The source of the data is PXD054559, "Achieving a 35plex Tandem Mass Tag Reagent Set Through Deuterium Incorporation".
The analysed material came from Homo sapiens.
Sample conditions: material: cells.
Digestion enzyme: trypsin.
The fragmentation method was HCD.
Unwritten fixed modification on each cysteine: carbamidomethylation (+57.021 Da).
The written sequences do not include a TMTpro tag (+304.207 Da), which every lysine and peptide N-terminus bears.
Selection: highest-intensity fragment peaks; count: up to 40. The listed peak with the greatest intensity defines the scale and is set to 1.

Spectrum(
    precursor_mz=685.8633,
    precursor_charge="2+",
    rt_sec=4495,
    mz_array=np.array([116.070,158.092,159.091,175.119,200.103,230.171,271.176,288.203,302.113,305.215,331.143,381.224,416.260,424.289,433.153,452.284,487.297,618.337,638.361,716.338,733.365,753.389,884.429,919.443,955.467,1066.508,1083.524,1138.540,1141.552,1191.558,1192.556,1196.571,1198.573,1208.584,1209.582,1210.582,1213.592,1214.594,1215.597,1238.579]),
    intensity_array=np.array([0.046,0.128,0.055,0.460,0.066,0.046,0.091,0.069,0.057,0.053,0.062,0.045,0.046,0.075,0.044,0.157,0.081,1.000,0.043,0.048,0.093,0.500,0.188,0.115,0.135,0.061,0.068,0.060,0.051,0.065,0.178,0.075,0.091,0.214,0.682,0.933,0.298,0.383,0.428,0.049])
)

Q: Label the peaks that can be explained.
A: 175.119 -> y1; 288.203 -> y2; 416.260 -> y3; 487.297 -> y4; 618.337 -> y5; 733.365 -> y6; 919.443 -> y7; 452.284 -> b1; 638.361 -> b2; 753.389 -> b3; 884.429 -> b4; 955.467 -> b5; 1083.524 -> b6; 158.092 -> y1-NH3; 271.176 -> y2-NH3; 716.338 -> y6-NH3; 424.289 -> a1; 200.103 -> int AQ; 302.113 -> int WD; 331.143 -> int MAQ; 433.153 -> int WDM; 159.091 -> imm W; 305.215 -> whole tag

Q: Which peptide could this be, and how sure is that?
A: FWDMAQLR (99%)

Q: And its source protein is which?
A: WD repeat-containing protein 55 (WDR55, Q9H6Y2), residues 321 to 328.

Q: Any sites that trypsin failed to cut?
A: The peptide contains none.

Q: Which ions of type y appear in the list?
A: y1, y2, y3, y4, y5, y6 and y7.

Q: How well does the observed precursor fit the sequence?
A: The deviation from the calculated m/z of 685.8641 is -1.2 ppm.